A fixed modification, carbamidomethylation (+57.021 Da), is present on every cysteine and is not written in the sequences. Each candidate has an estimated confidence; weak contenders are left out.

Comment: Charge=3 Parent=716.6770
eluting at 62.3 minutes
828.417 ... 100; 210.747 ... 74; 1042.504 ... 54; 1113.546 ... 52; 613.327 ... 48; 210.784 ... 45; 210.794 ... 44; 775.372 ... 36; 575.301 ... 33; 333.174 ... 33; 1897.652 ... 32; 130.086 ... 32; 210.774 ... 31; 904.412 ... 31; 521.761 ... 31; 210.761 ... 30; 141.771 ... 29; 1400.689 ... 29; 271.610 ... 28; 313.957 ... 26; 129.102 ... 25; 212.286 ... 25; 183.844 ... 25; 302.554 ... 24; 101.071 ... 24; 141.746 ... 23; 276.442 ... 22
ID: VRDLESQVDAMEAELEN(deam)AK
Probability correct: 85%
Alternative assignments: anything else 15%
Chemical formula: C88H146N24O36S | Matched intensity: 51% | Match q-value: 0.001 | Source protein: Tropomyosin-like (LOC116303629, A0A6P8IPS3) | Residues: 204-222 | Neutral mass: 2147.009 Da | Order not shown by the fragments: V1-E5, S6-Q7, V8-D9, A13-E14, L15-E16, N17-K19
Annotated peaks: 101.071 [Q immonium] | 129.102 [y(1)-H2O] | 130.086 [y(1)-NH3] | 333.174 [y(3)] | 521.761 [b(9)²⁺] | 575.301 [y(5)] | 613.327 [b(5)] | 775.372 [y(7)] | 828.417 [b(7)] | 904.412 [y(8)] | 1042.504 [b(9)] | 1113.546 [b(10)]

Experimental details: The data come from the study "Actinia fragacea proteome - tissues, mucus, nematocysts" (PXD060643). Organism of origin: Actinia fragacea. Enzymatic digestion was performed using trypsin. Measured on Q Exactive HF.